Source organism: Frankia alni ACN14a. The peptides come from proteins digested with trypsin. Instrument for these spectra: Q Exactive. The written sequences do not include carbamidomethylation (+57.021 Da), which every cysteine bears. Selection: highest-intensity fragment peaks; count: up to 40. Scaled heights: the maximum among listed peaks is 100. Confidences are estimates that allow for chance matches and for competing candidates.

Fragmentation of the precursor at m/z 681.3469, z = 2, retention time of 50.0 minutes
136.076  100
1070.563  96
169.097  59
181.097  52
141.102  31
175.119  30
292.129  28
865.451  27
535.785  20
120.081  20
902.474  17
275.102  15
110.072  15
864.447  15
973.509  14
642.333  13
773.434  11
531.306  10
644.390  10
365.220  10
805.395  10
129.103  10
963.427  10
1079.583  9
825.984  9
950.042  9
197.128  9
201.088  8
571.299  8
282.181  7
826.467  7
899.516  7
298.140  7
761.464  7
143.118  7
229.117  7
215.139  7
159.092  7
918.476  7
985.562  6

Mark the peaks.
- 175.12: y1 +R
- 531.31: y4 +AVW
- 644.39: y5 +L
- 773.43: y6 +E
- 902.47: y7 +E
- 973.51: y8 +A
- 1070.56: y9 +P
- 535.79: y9^2+
- 292.13: b2 +YQ
- 275.10: b2-NH3
- 141.10: PA-CO internal
- 169.10: PA internal
- 201.09: AE internal
- 298.14: PAE internal
- 136.08: imm(Y)
- 159.09: imm(W)

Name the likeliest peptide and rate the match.
YQPAEELAVWR (prob. 99%)